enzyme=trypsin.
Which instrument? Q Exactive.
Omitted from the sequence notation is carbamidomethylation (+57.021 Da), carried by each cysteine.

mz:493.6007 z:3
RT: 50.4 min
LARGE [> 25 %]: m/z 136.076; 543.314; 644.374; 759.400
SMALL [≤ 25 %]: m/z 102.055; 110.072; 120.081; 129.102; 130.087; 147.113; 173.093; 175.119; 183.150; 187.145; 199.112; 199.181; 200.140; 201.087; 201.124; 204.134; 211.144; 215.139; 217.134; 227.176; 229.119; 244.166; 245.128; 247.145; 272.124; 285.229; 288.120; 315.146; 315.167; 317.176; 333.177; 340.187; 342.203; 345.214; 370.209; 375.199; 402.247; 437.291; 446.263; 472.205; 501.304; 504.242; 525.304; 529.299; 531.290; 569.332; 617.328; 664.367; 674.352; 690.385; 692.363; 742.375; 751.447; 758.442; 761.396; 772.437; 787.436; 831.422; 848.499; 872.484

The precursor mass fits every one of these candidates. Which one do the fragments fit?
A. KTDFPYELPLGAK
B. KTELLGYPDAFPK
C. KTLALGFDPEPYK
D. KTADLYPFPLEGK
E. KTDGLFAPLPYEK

(D)

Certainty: 0.99
Peak labels: 136.08 [immonium Y], 543.31 [y5], 692.36 [b6], 120.08 [immonium F], 529.30 [b5], 787.44 [y7], 129.10 [y1-18], 340.19 [int. PLE], 315.17 [y3-18], 690.39 [y6], 333.18 [y3], 147.11 [y1], 204.13 [y2], 674.35 [b6-18], 664.37 [a6], 130.09 [y1-17], 446.26 [y4], 525.30 [y5-18], 288.12 [int. TAD], 501.30 [a5], 102.06 [immonium E]
Another precursor seems to contribute: IIDLENIR, 2+, precursor 493.29. Ions: 175.12 [y1], 227.18 [b2], 342.20 [b3], 402.25 [y3], 531.29 [y4], 644.37 [y5], 759.40 [y6], 872.48 [y7]